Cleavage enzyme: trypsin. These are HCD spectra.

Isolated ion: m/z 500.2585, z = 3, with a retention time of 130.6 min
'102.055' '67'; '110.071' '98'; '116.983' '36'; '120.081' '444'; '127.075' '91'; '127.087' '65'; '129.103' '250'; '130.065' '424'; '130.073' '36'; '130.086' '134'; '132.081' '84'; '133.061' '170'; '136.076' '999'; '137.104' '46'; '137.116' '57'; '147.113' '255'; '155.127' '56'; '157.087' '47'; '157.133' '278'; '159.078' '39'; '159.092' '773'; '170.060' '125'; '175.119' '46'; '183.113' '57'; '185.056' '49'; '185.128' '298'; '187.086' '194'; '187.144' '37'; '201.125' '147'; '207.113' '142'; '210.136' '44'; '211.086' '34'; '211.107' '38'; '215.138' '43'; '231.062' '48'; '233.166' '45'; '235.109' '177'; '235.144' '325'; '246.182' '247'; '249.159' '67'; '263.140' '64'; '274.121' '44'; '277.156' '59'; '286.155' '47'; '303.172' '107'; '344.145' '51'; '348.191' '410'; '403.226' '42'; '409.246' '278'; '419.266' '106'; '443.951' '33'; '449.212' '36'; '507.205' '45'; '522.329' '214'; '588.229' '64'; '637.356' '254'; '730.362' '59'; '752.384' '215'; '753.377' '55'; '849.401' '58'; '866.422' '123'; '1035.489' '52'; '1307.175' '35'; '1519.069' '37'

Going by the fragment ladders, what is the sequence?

The precursor is at m/z 500.2585, its charge is 3+, and its neutral mass is 1497.754 Da.

We read the y series from the C-terminus, starting from water plus a proton (19.018):
y1 147.113: +128.095 = K
y2 246.182: +99.069 = V
y3 409.246: +163.064 = Y
y4 522.329: +113.083 = L/I
y5 637.356: +115.027 = D
y6 752.384: +115.028 = possibly D
y7 866.422: +114.038 = N
What remains between the final y ion and the whole peptide (MH+)? 632.34 = a stretch that the mass alone does not identify

b ladder (N-terminus first), start = proton (1.007):
b2 185.128: +184.121 = a gap that may be A + L/I (this step gives no order)
b3 348.191: +163.063 = Y

b 348.191 plus y 866.422 differs from the neutral mass plus two protons by 285.16 = a gap that may be E + R, or V + W (this step gives no order)

From these steps alone: {184.121}Y{285.16}N{115.028}DLYVK. Any L could be I.

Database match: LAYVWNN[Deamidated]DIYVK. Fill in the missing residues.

Gap 184.121 -> LA (184.121)
Gap 285.16 -> VW (285.148)
Gap 115.028 -> N[Deamidated] (115.027)
Its calculated mass is 1497.750 Da, and the precursor gives 1497.754.

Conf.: very strong, 98%
Fragment assignments: [(147.113, "y1"), (246.182, "y2"), (409.246, "y3"), (522.329, "y4"), (637.356, "y5"), (752.384, "y6"), (866.422, "y7"), (185.128, "b2"), (348.191, "b3"), (129.103, "y1-H2O"), (130.086, "y1-NH3"), (849.401, "y7-NH3"), (730.362, "b6-NH3"), (157.133, "a2"), (207.113, "AY-CO internal"), (231.062, "N[Deamidated]D internal"), (235.109, "AY internal"), (235.144, "YV-CO internal"), (249.159, "IY-CO internal"), (263.140, "YV internal"), (277.156, "IY internal"), (286.155, "VW internal"), (344.145, "N[Deamidated]DI internal"), (136.076, "Imm-Y"), (159.092, "Imm-W")]